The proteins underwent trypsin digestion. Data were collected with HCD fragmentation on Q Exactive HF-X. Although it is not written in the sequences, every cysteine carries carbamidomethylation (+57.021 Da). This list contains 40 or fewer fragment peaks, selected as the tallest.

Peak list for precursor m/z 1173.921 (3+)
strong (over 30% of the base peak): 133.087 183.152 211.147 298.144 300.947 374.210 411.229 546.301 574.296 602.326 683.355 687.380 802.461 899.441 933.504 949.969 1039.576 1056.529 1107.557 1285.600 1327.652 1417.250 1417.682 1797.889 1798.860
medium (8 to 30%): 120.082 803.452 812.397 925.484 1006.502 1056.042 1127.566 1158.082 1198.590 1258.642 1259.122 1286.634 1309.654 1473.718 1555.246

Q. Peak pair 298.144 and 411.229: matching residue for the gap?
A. A gap of 113.085 fits leucine or isoleucine (L/I), residue mass 113.084.

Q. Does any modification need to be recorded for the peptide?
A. No modifications to list.

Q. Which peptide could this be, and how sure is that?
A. AEPIYIDTTSNGFVLTPEMIEAAMLEHGDQVK
ID confidence: firm, 99%
Other possibilities: -

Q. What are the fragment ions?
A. 120.082 is Imm-F; 298.144 is b3; 374.210 is PIY internal; 411.229 is b4; 546.301 is y5; 574.296 is b5; 602.326 is PIYID internal; 683.355 is y6; 687.380 is b6; 812.397 is y7; 899.441 is y16²⁺; 925.484 is y8; 949.969 is y17²⁺; 1006.502 is y18²⁺; 1056.042 is y19²⁺; 1056.529 is y9; 1127.566 is y10; 1158.082 is y21²⁺; 1198.590 is y11; 1258.642 is y23²⁺; 1309.654 is y12-H2O; 1327.652 is y12; 1473.718 is y27²⁺; 1555.246 is y28²⁺; 1797.889 is y16

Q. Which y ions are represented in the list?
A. y5, y6, y7, y8, y9, y10, y11, y12, y16, y17, y18, y19, y21, y23, y27 and y28.

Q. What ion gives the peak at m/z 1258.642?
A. The annotation at m/z 1258.642 is y23²⁺, which stands for the last 23 residues (SNGFVLTPEMIEAAMLEHGDQVK), charge 2+.

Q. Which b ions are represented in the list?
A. b3, b4, b5 and b6.